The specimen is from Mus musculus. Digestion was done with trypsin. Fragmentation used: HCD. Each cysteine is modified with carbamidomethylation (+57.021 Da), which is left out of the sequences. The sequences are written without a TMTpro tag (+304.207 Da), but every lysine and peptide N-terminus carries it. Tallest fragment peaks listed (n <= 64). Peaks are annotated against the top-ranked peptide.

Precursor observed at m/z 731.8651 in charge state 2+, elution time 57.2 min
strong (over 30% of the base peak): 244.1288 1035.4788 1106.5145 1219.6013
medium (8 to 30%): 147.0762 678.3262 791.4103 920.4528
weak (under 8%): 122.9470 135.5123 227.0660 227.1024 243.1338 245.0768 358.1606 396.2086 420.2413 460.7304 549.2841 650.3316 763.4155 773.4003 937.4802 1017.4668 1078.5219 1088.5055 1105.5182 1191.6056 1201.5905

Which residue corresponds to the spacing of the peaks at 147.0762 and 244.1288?
The interval measures 97.0526 and matches proline (P), residue mass 97.0528.

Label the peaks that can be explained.
147.08: y1 +Q
244.13: y2 +P
420.24: b1 +D
549.28: b2 +E
678.33: b3 +E
791.41: b4 +L
920.45: b5 +E
1035.48: b6 +D
1106.51: b7 +A
1219.60: b8 +I
227.10: y2-NH3
773.40: b4-H2O
1017.47: b6-H2O
1088.51: b7-H2O
1201.59: b8-H2O
650.33: a3
763.42: a4
1078.52: a7
1191.61: a8
227.07: ED-H2O internal
243.13: EL internal
245.08: ED internal
358.16: LED internal

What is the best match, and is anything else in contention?
DEELEDAIPQ
How sure: 99%

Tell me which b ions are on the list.
b1, b2, b3, b4, b5, b6, b7 and b8.

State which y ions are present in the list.
y1 and y2.

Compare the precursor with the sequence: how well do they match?
Theory gives m/z 731.8653; the error is then -0.2 ppm.

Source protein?
Rab3 GTPase-activating protein catalytic subunit (Rab3gap1, Q80UJ7), residues 90 to 99.